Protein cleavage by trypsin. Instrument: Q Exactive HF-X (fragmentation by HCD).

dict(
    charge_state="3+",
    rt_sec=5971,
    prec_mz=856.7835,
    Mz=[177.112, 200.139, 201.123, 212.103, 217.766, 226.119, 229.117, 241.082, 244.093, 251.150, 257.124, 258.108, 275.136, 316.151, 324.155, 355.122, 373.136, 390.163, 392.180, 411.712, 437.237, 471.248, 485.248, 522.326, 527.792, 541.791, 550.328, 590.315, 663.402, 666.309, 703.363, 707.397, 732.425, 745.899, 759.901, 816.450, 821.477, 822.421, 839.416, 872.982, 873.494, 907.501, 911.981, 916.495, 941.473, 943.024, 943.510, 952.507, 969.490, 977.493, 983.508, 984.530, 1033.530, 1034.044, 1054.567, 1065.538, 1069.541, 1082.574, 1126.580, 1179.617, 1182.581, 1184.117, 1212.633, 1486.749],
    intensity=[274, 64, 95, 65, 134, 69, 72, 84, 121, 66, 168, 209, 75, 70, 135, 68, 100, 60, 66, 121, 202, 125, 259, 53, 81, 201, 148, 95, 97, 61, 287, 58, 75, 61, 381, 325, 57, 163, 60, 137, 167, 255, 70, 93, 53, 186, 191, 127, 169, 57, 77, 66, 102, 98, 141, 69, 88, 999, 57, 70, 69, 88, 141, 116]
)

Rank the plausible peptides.
VSNRHLDFLPPELLLSAYLDQQ (confident, 99%)

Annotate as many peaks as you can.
{"275.136": "y2", "390.163": "y3", "666.309": "y5", "707.397": "b6", "822.421": "b7", "411.712": "b7++", "969.490": "b8", "485.248": "b8++", "1082.574": "b9", "541.791": "b9++", "1179.617": "b10", "590.315": "b10++", "703.363": "b12++", "759.901": "b13++", "816.450": "b14++", "872.982": "b15++", "916.495": "b16++", "257.124": "y2-H2O", "258.108": "y2-NH3", "373.136": "y3-NH3", "1033.530": "y9-NH3", "1065.538": "b9-NH3", "907.501": "b16-H2O++", "943.024": "b17-H2O++", "943.510": "b17-NH3++", "201.123": "LS internal", "229.117": "LD internal", "244.093": "DQ internal", "251.150": "HL internal", "324.155": "PPE internal", "392.180": "YLD internal", "437.237": "LPPE internal", "663.402": "PPELLL internal"}

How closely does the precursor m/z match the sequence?
The theoretical value, m/z 856.7867, yields a relative error of -3.8 ppm.